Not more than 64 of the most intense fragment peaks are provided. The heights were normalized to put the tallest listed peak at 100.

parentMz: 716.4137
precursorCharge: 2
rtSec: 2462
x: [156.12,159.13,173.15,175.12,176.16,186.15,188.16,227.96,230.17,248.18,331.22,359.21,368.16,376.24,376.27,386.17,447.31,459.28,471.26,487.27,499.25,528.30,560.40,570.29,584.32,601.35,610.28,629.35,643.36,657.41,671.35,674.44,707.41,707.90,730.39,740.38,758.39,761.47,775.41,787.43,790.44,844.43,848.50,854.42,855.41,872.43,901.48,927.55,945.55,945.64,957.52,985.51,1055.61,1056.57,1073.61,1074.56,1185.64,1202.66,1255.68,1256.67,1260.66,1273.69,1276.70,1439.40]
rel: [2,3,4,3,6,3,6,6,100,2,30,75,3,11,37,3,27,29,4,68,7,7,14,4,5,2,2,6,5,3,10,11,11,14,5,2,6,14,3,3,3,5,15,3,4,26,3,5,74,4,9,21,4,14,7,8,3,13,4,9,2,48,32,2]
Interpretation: [TMT6plex]-EQPSSNLAK[TMT6plex]
Conf.: confident, 99%
Mods: a TMT 6/10/11-plex tag on the N-terminus and a TMT 6/10/11-plex tag on K9 | Error: -0.4 ppm | Backbone bonds with an ion: 8 of 8 | Precursor neutral mass: 1430.813 Da
Peak labels:
m/z 230.17: whole tag
m/z 331.22: a1
m/z 359.21: b1
m/z 376.27: y1
m/z 386.17: internal PSSN
m/z 447.31: y2
m/z 459.28: a2
m/z 487.27: b2
m/z 499.25: internal PSSNL
m/z 528.30: y8-H2O++
m/z 560.40: y3
m/z 570.29: internal PSSNLA
m/z 584.32: b3
m/z 643.36: a4
m/z 657.41: y4-NH3
m/z 671.35: b4
m/z 674.44: y4
m/z 707.41: p-H2O++
m/z 707.90: p-NH3++
m/z 730.39: a5
m/z 740.38: b5-H2O
m/z 758.39: b5
m/z 761.47: y5
m/z 844.43: a6
m/z 848.50: y6
m/z 854.42: b6-H2O
m/z 855.41: b6-NH3
m/z 872.43: b6
m/z 927.55: y7-H2O
m/z 945.55: y7
m/z 957.52: a7
m/z 985.51: b7
m/z 1055.61: y8-H2O
m/z 1073.61: y8

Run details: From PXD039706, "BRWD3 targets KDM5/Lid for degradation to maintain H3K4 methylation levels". This sample is of Drosophila melanogaster origin. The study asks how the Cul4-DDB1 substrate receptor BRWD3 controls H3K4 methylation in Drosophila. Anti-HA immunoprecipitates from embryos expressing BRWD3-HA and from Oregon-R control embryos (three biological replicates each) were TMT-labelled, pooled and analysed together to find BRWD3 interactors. The digest was prepared with trypsin. Acquisition details: instrument Orbitrap Fusion, fragmentation HCD.